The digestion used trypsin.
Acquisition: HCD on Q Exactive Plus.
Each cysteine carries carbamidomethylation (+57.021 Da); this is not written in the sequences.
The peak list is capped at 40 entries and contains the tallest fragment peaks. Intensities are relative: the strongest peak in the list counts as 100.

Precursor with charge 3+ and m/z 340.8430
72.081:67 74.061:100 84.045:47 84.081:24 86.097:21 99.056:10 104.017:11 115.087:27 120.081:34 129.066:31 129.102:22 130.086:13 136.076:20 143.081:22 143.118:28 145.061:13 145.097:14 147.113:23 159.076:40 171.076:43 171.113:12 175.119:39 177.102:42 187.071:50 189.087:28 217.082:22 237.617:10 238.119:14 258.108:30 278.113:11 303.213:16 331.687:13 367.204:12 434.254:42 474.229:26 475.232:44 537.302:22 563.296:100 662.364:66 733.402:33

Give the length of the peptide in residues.
9 residues.

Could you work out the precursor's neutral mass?
1019.507 Da, where the mass equals 3 times (m/z − 1.00728).

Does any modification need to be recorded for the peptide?
No, none to report.

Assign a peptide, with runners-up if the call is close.
TDAAVEMKR (high, 99%)

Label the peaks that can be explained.
72.081 [immonium V], 74.061 [a1], 84.045 [immonium E-H2O], 84.081 [immonium K-NH3], 115.087 [internal AA-CO], 143.081 [internal AA], 143.118 [internal AV-CO], 159.076 [internal DA-CO], 171.113 [internal AV], 175.119 [y1], 187.071 [internal DA], 189.087 [a2], 217.082 [b2], 258.108 [internal DAA], 303.213 [y2], 331.687 [y5^2], 367.204 [y6^2], 434.254 [y3], 563.296 [y4], 662.364 [y5], 733.402 [y6]

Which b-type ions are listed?
b2.

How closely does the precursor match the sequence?
The calculated m/z comes out at 340.8429, for an error of +0.2 ppm.